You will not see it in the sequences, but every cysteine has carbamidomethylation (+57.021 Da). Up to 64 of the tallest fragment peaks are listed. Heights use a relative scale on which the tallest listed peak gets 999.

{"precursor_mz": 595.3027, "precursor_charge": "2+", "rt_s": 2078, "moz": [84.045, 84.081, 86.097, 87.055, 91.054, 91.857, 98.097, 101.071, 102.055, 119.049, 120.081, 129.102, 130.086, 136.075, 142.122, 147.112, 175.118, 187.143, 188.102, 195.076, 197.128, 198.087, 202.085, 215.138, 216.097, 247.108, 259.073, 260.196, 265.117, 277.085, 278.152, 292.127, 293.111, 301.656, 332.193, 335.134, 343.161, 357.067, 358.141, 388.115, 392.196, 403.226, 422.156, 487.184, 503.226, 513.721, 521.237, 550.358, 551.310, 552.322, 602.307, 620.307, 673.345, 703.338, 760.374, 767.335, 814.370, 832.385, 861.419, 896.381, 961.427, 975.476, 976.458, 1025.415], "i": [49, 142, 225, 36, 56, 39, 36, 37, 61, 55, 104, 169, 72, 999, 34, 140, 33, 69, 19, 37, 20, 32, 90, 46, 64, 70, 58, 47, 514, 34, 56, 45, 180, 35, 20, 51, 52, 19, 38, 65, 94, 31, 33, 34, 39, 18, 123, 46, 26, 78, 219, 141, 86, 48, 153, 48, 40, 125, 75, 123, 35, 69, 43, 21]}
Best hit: ITNTSAPICGR
How sure: high, 99%
Modified residues: only the fixed ones | Chemical formula: C48H84N16O17S | Calculated mass: 1188.5921 Da | Precursor mass error: -1.1 ppm | Bond coverage: 6 of 10 | Source protein: Serine/threonine-protein kinase HAL4/SAT4 (SAT4, P25333) | Residues: 181-191 | Observed mass: 1188.591 Da
Assigned peaks: {"immonium L/I": 86.097, "immonium N": 87.055, "y(1)": 175.118, "a(2)": 187.143, "b(2)-H2O": 197.128, "b(2)": 215.138, "y(5)(2+)": 301.656, "y(5)": 602.307, "y(6)": 673.345, "y(7)": 760.374, "y(8)": 861.419}

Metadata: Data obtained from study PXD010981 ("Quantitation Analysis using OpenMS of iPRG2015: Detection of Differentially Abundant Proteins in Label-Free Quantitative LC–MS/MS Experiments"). The specimen is from Saccharomyces cerevisiae. The sample: strain: S288c (ATCC 204508); material: tryptic digest of whole cells with spiked-in protein digests; spike-in mixture: sample 1. The digest was prepared with trypsin. Instrument and fragmentation method: Q Exactive, HCD.